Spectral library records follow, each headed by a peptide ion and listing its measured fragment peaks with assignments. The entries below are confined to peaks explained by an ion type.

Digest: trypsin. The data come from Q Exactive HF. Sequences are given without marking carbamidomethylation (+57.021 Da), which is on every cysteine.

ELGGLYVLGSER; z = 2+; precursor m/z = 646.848
143.1172 165 int LG-CO
171.1118 158 int LG
175.1181 999 y1
185.1640 510 int VL-CO
213.1584 68 int VL
215.1382 749 a2
228.1333 73 int LGG
243.1323 154 b2
448.2117 155 y4
561.2963 376 y5
660.3641 530 y6
823.4254 616 y7
993.5323 177 y9
1050.5525 466 y10
Confidence in the match: 0.99

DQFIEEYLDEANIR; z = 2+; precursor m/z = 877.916
175.1184 688 y1
201.1228 337 int LD-CO
215.1380 313 int IE-CO
228.1336 55 int NI
229.1176 207 int LD
243.1335 57 int IE
244.0919 999 b2
288.2030 56 y2
391.1600 596 b3
717.3501 138 y6
830.4410 125 y7
993.4943 247 y8
1122.5439 227 y9
1251.5823 512 y10
1364.6599 248 y11
1511.7302 58 y12
Confidence in the match: 0.99

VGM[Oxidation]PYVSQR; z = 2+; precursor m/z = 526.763
157.0964 47 b2
175.1185 134 y1
240.1334 32 b3-CH4SO
304.1315 109 b3
375.1991 115 y6++
390.2079 100 y3
416.7180 37 y7-CH4SO++
448.7167 28 y7++
489.2758 90 y4
494.7621 135 precursor-CH4SO++
652.3396 64 y5
749.3903 999 y6
Confidence in the match: 0.99

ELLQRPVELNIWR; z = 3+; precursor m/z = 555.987
175.1179 330 y1
197.1273 294 int PV
215.1379 599 a2
243.1324 123 b2
361.1965 123 y2
588.3237 352 y4
591.8397 287 y9++
647.3572 191 y10-NH3++
655.8680 397 y10++
701.4030 123 y5
712.4082 999 y11++
830.4544 180 y6
947.5273 188 b8-H2O
Confidence in the match: 0.99